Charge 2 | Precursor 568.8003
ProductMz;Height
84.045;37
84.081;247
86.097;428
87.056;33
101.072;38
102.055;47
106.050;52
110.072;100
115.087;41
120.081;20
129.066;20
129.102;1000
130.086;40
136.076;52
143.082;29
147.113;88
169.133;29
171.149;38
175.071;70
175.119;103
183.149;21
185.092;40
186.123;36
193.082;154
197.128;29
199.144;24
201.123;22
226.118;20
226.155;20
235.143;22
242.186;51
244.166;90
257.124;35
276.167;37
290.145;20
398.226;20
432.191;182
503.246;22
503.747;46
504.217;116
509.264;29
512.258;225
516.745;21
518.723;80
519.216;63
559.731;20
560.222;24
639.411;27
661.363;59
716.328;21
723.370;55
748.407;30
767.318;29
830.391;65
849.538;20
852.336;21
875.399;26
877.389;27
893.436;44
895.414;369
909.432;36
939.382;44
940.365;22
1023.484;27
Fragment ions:
147.113 y1 +K
244.166 y2 +P
723.370 y7
895.414 y9 +GD
512.258 y10++ +K
242.186 b2 +LK
893.436 b9
129.102 y1-H2O
130.086 y1-NH3
226.155 y2-H2O
235.143 y5-H2O++
503.747 y10-NH3++
84.081 K-NH3 immonium
86.097 L/I immonium
Best hit: LKGDVDVSGPK and a sodium ion in place of a proton (+21.982 Da), position not fixed by the fragments (prob. 90%)
Protein match: Neuroblast differentiation-associated protein AHNAK (AHNAK, Q09666); Neutral mass: 1135.586 Da

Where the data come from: Species in the dataset: Homo sapiens and Mus musculus. The peptides result from digestion with trypsin. Spectra were acquired on Q Exactive.